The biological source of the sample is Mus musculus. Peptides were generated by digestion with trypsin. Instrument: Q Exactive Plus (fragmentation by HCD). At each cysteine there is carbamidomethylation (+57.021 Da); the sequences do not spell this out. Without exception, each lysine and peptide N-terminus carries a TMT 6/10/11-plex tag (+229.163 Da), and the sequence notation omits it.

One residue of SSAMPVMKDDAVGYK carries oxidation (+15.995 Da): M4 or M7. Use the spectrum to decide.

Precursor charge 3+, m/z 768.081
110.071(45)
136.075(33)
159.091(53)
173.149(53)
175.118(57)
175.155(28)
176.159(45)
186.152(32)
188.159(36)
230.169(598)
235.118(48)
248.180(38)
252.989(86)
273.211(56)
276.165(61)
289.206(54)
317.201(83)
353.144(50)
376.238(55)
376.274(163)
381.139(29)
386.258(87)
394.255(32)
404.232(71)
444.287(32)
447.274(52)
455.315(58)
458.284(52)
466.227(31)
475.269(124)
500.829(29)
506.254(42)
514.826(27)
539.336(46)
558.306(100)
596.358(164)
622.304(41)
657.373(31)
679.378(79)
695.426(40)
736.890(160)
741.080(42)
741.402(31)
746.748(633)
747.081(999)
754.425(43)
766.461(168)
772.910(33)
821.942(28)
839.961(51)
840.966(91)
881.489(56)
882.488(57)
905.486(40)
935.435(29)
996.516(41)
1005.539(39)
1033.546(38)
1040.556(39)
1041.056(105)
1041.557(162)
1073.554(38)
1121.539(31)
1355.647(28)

The modification is placed on M4, which gives SSAM(ox)PVMKDDAVGYK. What is seen for b4 at 622.304 and y11++ at 840.966 fits M4 and does not fit M7.

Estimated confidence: firm, 99%
Interpreted peaks:
- 376.274: y1
- 539.336: y2
- 596.358: y3
- 695.426: y4
- 766.461: y5
- 881.489: y6
- 996.516: y7
- 840.966: y11++
- 317.201: b1
- 404.232: b2
- 475.269: b3
- 622.304: b4
- 905.486: y12-H2O++
- 558.306: b4-CH4SO
- 754.425: b6-CH4SO
- 289.206: a1
- 376.238: a2
- 447.274: a3
- 746.748: p-CH4SO+++
- 136.075: imm. Y
- 230.169: whole tag
- 747.081: p-CH4SO+++ isotope
- 882.488: y6 isotope